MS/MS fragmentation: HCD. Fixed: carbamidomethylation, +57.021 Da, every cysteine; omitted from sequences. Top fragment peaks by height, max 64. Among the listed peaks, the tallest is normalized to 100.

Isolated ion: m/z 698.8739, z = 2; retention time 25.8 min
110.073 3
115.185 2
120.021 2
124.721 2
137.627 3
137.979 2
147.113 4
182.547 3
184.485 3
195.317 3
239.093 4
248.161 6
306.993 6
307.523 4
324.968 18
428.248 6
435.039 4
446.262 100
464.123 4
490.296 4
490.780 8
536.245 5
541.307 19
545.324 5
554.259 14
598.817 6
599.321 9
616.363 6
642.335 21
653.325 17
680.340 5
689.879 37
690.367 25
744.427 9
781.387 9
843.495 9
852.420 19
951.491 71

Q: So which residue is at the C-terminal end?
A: Lysine [K].

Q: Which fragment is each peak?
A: y1 at 147.113, y2 at 248.161, y4 at 446.262, y5 at 545.324, y6 at 616.363, y7 at 744.427, y8 at 843.495, y9 2+ at 490.780, y10 2+ at 541.307, y11 2+ at 598.817, y12 2+ at 642.335, b5 at 554.259, b6 at 653.325, b7 at 781.387, b8 at 852.420, b9 at 951.491, y4-H2O at 428.248, b5-H2O at 536.245, precursor-H2O 2+ at 689.879, precursor-NH3 2+ at 690.367, H immonium at 110.073

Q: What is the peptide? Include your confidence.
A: ISDTHVQAVPTTK [firm]

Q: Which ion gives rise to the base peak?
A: m/z 446.262 is labelled y4, which refers to the last 4 residues (PTTK), charge 1+.

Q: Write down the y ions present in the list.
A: y1, y2, y4, y5, y6, y7, y8, y9, y10, y11 and y12.